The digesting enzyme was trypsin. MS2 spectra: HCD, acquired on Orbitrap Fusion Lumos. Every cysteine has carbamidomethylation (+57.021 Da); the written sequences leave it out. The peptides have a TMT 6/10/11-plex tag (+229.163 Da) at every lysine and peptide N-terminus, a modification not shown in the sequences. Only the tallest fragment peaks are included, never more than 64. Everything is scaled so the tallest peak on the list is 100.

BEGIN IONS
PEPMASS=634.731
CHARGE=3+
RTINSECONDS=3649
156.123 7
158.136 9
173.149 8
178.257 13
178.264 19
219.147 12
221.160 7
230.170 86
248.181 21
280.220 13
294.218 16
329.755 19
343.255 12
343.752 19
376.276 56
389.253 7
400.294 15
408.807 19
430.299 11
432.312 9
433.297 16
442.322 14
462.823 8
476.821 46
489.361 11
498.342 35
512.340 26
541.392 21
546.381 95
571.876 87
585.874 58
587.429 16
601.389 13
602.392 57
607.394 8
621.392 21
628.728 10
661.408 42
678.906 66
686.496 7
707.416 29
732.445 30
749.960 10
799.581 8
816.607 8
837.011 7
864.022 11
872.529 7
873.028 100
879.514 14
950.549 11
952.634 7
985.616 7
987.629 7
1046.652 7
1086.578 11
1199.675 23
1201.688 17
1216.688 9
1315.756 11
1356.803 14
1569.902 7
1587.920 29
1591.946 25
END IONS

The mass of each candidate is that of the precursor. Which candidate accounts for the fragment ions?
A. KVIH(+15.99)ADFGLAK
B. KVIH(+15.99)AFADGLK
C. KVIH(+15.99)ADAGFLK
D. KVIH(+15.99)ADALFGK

Choice B, KVIH(+15.99)AFADGLK. How many b and y ions does each candidate match? 14 for A, 23 for B, 16 for C and 15 for D.

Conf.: 90%
Identified fragments: 230.17 [intact tag], 294.22 [b1++], 343.75 [b2++], 376.28 [y1], 400.29 [b3++], 476.82 [b4++], 489.36 [y2], 512.34 [b5++], 546.38 [y3], 585.87 [b6++], 587.43 [b1], 621.39 [b7++], 628.73 [prec-H2O+++], 661.41 [y4], 678.91 [b8++], 686.50 [b2], 707.42 [b9++], 732.45 [y5], 799.58 [b3], 879.51 [y6], 950.55 [y7], 952.63 [b4], 1086.58 [y8-NH3], 1216.69 [y9], 1315.76 [y10], 1356.80 [b8]